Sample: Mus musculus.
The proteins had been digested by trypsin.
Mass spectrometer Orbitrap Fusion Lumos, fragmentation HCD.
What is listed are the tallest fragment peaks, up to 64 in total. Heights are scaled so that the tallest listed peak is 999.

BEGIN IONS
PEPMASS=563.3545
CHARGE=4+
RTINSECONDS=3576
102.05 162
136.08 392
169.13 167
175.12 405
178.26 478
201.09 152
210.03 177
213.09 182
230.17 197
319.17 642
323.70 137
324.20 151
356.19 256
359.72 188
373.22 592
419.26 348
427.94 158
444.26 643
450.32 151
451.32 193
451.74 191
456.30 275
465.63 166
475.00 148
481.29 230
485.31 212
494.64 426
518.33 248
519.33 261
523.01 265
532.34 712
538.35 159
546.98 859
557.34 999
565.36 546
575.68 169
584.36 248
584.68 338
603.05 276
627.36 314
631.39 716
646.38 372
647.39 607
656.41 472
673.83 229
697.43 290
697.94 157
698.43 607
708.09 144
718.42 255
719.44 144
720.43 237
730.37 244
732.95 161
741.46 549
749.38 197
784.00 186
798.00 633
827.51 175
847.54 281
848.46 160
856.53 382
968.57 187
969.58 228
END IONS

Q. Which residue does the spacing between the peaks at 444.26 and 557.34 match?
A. Measured gap 113.08 versus residue mass 113.08: a match to leucine or isoleucine (L/I).

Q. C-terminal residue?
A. Residue: arginine (R).

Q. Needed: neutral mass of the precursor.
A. In daltons, 2249.389, from (m/z − 1.00728) × 4.

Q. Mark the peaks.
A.
Imm-Y	136.08
y1	175.12
y3-NH3	356.19
y3	373.22
b5 3+	427.94
y4	444.26
b6 3+	465.63
y9 2+	485.31
b7 3+	494.64
b8 3+	532.34
y5	557.34
b9 3+	565.36
b4-NH3 2+	584.36
b10 3+	603.05
y6	656.41
b6 2+	697.94
b7-NH3 2+	732.95
b7 2+	741.46
b8 2+	798.00
b9 2+	847.54
y8	856.53

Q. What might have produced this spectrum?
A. (+304.21)-RK(+304.21)QYPISLVLAPTR
Match confidence: almost certain, 99%

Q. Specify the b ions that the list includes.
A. b5, b6, b7, b8, b9 and b10.

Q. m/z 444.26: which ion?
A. It is y4 at m/z 444.26: the last 4 residues (APTR), charge 1+.

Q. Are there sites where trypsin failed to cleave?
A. The sequence shows 2: after R1 and K2.